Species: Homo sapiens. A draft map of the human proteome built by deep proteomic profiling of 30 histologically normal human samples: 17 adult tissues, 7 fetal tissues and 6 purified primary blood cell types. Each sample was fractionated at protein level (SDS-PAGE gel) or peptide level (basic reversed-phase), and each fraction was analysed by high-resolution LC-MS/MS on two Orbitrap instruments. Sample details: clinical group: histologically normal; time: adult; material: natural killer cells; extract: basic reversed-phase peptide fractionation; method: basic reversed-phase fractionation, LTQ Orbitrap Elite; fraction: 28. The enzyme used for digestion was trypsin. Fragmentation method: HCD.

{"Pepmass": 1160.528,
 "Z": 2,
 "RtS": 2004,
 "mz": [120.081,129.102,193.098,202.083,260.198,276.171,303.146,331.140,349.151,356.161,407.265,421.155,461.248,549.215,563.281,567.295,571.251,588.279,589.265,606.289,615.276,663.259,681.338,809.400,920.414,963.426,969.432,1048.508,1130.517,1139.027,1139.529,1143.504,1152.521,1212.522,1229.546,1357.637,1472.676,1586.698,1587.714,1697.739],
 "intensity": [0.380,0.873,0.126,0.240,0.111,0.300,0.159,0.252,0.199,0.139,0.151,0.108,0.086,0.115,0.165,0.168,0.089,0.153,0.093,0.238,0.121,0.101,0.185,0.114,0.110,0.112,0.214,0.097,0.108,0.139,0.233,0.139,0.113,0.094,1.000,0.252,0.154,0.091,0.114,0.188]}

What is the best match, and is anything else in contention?
1. (carb)-GTFKEQNDKPYC(cam)QNC(cam)FLK - 0.99

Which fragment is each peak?
1229.546 [y9] | 129.102 [y1-H2O] | 120.081 [Imm-F] | 276.171 [internal FK] | 1357.637 [y10] | 331.140 [b3-H2O] | 202.083 [b2] | 606.289 [b5] | 969.432 [y7] | 349.151 [b3] | 1697.739 [y13-NH3] | 681.338 [y5] | 567.295 [y4] | 1472.676 [y11] | 588.279 [b5-H2O] | 407.265 [y3] | 615.276 [y9^2] | 549.215 [internal PYC(cam)Q] | 1587.714 [y12 M+1] | 809.400 [y6] | 963.426 [b8] | 260.198 [y2] | 421.155 [internal PYC(cam)] | 663.259 [internal PYC(cam)QN] | 1212.522 [y9-NH3] | 589.265 [b5-NH3] | 1586.698 [y12]

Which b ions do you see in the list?
b2, b3, b5 and b8.

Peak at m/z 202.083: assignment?
That's b2 at m/z 202.083, in other words the first 2 residues (GT), charge 1+.

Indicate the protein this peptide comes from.
Paxillin (PXN, P49023), residues 571 to 588.